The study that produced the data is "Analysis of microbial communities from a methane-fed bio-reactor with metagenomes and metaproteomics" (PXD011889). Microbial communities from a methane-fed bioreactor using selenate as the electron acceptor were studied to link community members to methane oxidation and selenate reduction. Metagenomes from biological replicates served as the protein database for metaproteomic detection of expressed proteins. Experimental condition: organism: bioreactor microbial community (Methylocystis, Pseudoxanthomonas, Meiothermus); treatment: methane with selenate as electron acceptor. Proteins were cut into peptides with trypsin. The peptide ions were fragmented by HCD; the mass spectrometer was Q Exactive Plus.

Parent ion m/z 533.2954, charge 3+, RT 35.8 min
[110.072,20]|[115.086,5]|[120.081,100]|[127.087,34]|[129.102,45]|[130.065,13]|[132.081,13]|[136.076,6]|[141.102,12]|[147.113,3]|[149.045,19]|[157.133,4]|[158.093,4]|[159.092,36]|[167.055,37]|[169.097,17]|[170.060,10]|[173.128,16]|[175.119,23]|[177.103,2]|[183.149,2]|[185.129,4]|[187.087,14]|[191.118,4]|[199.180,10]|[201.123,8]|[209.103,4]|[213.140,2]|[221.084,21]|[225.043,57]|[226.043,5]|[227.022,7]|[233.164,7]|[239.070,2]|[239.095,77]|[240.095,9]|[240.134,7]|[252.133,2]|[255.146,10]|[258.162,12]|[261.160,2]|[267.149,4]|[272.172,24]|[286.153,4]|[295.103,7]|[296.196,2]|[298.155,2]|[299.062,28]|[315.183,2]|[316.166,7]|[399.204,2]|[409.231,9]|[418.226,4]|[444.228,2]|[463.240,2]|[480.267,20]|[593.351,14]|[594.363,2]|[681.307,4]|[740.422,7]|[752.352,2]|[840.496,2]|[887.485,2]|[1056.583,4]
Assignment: VWKEPAFFLAHPR
Assignment confidence: strong
PTMs: none
Calculated mass: 1596.8565 Da
Precursor mass error: +4.9 ppm
Explained intensity: 35%
Bonds covered: 8 of 12
Residues the ladder does not order: V1-W2, K3-A6
Assigned peaks: 110.072 Imm-H, 120.081 Imm-F, 158.093 y_1-NH3+, 159.092 Imm-W, 175.119 y_1+, 255.146 y_2-NH3+, 258.162 a_2+, 272.172 y_2+, 286.153 b_2+, 316.166 internal PAF, 409.231 y_3+, 463.240 y_4-NH3+, 480.267 y_4+, 593.351 y_5+, 740.422 y_6+, 887.485 y_7+